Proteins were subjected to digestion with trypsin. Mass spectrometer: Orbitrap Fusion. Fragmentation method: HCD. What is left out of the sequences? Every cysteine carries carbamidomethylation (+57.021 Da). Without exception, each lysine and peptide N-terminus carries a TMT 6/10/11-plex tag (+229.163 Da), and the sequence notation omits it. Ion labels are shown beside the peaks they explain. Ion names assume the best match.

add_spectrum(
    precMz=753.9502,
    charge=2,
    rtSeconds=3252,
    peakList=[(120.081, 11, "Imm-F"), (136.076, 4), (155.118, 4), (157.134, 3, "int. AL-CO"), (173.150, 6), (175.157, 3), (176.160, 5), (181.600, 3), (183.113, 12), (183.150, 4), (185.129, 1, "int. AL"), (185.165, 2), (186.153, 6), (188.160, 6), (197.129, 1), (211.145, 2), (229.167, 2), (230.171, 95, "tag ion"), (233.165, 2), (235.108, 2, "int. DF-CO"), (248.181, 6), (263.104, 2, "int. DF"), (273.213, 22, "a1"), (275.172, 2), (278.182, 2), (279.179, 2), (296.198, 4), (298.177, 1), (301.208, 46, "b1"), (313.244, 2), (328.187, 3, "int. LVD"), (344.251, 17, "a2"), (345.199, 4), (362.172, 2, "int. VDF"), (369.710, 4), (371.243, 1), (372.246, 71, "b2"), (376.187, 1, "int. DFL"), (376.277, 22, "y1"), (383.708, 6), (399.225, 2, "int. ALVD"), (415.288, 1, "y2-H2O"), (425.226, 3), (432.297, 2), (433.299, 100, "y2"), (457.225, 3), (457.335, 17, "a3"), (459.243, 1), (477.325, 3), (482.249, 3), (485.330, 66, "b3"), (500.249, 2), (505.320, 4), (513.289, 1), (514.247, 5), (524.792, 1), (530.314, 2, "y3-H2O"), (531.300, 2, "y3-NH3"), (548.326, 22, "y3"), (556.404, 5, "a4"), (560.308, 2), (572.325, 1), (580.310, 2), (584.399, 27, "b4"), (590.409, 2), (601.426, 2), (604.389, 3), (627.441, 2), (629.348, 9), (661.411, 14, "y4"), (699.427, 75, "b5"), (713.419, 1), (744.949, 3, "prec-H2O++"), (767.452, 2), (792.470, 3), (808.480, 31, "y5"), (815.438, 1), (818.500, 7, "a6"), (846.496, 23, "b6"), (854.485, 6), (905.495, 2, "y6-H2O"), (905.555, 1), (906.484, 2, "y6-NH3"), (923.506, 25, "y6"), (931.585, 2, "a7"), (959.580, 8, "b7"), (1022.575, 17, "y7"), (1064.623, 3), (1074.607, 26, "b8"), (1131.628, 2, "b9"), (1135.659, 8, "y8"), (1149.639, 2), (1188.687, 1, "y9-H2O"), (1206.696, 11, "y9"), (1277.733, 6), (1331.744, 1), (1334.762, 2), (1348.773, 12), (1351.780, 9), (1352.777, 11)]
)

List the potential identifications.
AALVDFLDGK
Confidence: 99%
Competing matches: n/a

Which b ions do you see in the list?
b1, b2, b3, b4, b5, b6, b7, b8 and b9.

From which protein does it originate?
SKI3 subunit of superkiller complex (Skic3, D3ZL50), residues 682 to 691 (shared; other genes: 1).

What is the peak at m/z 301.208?
m/z 301.208 is b1: the first residue (A), charge 1+.